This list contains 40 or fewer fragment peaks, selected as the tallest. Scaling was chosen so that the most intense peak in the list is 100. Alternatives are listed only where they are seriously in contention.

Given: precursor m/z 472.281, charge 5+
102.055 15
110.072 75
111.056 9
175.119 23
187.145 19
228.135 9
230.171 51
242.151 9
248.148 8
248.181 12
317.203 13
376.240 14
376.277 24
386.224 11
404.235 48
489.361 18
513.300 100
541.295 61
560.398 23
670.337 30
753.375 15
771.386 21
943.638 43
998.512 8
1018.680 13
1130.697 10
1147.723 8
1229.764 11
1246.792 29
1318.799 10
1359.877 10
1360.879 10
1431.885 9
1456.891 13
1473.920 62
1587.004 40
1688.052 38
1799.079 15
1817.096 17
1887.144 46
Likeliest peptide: [+229.1629]-SSHETLNIVEEK[+229.1629]K[+229.1629]R
Confidence: 0.99
Modifications: a TMT 6/10/11-plex tag on the N-terminus, a TMT 6/10/11-plex tag on K12 and a TMT 6/10/11-plex tag on K13; Formula: C94[13C]12H180N25[15N]3O31; Calculated monoisotopic mass: 2356.3683 Da; Matched intensity: 77%; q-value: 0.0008; From protein: Band 4.1-like protein 2 (EPB41L2, O43491); Order not fixed by the main ion series: E11-K13
Peak labels: 102.06 is imm. E; 110.07 is imm. H; 175.12 is y1; 228.14 is LN internal; 230.17 is whole tag; 317.20 is b1; 376.24 is a2; 386.22 is b2-H2O; 404.24 is b2; 513.30 is a3; 541.30 is b3; 670.34 is b4; 753.38 is b5-H2O; 771.39 is b5; 998.51 is b7; 1018.68 is y4; 1130.70 is y5-NH3; 1147.72 is y5; 1229.76 is y6-NH3; 1246.79 is y6; 1359.88 is y7; 1360.88 is y7 iso1; 1456.89 is y8-NH3; 1473.92 is y8; 1587.00 is y9; 1688.05 is y10; 1799.08 is y11-H2O; 1817.10 is y11

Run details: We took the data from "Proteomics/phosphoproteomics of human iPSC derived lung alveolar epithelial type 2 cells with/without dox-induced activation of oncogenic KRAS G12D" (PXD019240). Sample: Homo sapiens. Sample details: strain: iPSC line with NKX2-1 GFP and SFTPC tdTomato reporters; material: iPSC-derived alveolar epithelial type 2 cells; genotype: doxycycline-inducible KRAS G12D in AAVS1; extract: whole proteome; tmt mix: doxycycline vs vehicle. Proteolysis was carried out with trypsin. Note that the instrument was Q Exactive HF-X. Peaks come from MaxQuant's processed lists, in which most multiply charged fragments are given as 1+.